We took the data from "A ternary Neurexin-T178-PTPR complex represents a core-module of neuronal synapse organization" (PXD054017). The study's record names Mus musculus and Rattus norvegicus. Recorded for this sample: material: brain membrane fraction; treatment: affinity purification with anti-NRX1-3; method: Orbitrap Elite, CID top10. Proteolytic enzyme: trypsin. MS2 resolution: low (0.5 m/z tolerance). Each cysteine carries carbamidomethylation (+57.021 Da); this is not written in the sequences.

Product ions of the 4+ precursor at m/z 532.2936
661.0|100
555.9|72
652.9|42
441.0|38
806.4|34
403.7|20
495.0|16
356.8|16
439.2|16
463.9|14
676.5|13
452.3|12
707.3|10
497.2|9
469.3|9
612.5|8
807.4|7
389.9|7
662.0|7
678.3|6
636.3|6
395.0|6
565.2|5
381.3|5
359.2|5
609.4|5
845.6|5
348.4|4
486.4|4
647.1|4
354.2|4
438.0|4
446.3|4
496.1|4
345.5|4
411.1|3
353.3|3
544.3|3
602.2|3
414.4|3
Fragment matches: b8++ at 403.7 | y12+++ at 441.0 | y4 at 446.3 | b9++ at 452.3 | y8++ at 463.9 | b11++ at 544.3 | y10++ at 555.9 | b6 at 565.2 | y5 at 602.2 | y11++ at 612.5 | y18+++ at 652.9 | y12++ at 661.0 | y19+++ at 676.5 | b7 at 678.3 | b8 at 806.4 | b8 isotope at 807.4
Best candidate: VAAGHELQPLAIVD[Dehydrated]QRPSSR (30%) or VAAGHELQPLAIVDQRPS[Dehydrated]SR (25%) or VAAGHELQPLAIVDQRPSS[Dehydrated]R (25%)